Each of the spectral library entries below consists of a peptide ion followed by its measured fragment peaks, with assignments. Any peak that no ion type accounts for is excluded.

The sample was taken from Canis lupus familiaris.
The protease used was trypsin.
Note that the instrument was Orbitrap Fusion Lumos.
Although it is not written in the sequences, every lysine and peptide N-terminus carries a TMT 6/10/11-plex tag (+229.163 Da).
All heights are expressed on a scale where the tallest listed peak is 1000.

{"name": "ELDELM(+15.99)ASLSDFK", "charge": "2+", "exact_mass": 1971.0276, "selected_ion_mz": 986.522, "peaks": [[230.170, 553, "whole tag"], [331.217, 121, "a1"], [359.213, 266, "b1"], [376.276, 277, "y1"], [472.298, 114, "b2"], [523.344, 570, "y2"], [587.324, 460, "b3"], [638.372, 97, "y3"], [688.372, 155, "a4"], [716.367, 403, "b4"], [725.402, 111, "y4"], [801.456, 219, "a5"], [829.450, 292, "b5"], [838.486, 115, "y5"], [912.489, 179, "b6-CH4SO"], [925.519, 193, "y6"], [954.523, 1000, "p-CH4SO^2"], [983.519, 130, "b7-CH4SO"], [996.556, 157, "y7"], [1079.592, 258, "y8-CH4SO"], [1321.725, 98, "y10-CH4SO"], [1385.710, 161, "y10"]]}
Confidence: 0.99

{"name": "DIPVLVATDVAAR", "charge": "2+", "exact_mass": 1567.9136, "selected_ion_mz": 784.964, "peaks": [[158.092, 61, "y1-NH3"], [175.119, 201, "y1"], [230.170, 469, "whole tag"], [310.212, 104, "internal IPV"], [345.197, 860, "b1"], [416.261, 342, "y4"], [430.287, 303, "a2"], [458.281, 434, "b2"], [555.335, 110, "b3"], [626.409, 67, "a4"], [654.403, 107, "b4"], [703.370, 88, "y7"], [767.486, 300, "b5"], [775.955, 85, "p-H2O^2"], [866.555, 90, "b6"], [915.528, 68, "y9"], [1111.648, 1000, "y11"], [1153.670, 74, "b9"], [1224.728, 272, "y12"]]}
Confidence: 0.99

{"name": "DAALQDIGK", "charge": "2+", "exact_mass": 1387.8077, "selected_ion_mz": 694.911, "peaks": [[230.170, 716, "whole tag"], [345.197, 408, "b1"], [376.276, 230, "y1"], [388.239, 140, "a2"], [416.234, 435, "b2"], [433.297, 402, "y2"], [459.276, 162, "a3"], [487.271, 582, "b3"], [546.382, 559, "y3"], [572.362, 126, "a4"], [600.356, 360, "b4"], [661.408, 295, "y4"], [728.415, 138, "b5"], [771.456, 56, "y5-H2O"], [772.438, 66, "y5-NH3"], [789.467, 294, "y5"], [843.442, 1000, "b6"], [902.551, 224, "y6"], [956.523, 184, "b7"], [973.589, 112, "y7"], [1013.548, 61, "b8"], [1044.624, 224, "y8"]]}
Confidence: 0.99